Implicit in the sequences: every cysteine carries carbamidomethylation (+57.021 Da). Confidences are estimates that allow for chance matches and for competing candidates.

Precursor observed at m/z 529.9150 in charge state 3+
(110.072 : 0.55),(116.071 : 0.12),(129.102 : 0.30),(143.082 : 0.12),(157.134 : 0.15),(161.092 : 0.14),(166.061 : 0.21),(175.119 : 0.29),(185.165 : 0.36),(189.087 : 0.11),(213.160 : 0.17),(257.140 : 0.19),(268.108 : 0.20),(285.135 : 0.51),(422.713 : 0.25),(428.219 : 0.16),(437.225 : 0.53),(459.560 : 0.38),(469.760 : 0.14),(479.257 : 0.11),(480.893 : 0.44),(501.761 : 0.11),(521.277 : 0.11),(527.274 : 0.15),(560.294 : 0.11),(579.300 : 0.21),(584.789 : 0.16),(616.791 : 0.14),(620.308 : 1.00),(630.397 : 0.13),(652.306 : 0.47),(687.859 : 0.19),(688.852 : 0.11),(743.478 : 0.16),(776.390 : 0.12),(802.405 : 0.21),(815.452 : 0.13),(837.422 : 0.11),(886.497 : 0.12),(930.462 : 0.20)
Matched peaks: 620.31 y11-CH4SO^2+, 110.07 immonium H, 285.14 b2, 652.31 y11^2+, 480.89 y12^3+, 175.12 y1, 257.14 a2, 584.79 y10-CH4SO^2+, 469.76 y8-CH4SO^2+, 616.79 y10^2+, 501.76 y8^2+
Top hit: FHADDEQLRPM[+15.9949]GR, probability 0.90
Chemical formula: C66H102N22O22S; Calculated monoisotopic mass: 1586.7260 Da; Cleavages seen: 5 of 12; Taxon: Frankia alni; Precursor neutral mass: 1586.723 Da; Order taken from the database: E6-G12

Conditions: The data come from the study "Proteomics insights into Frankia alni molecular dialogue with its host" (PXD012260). The origin of the sample is Frankia alni ACN14a. Conditions of this sample: strain: ACN14a. Proteins were proteolysed with trypsin. Data acquired on Q Exactive.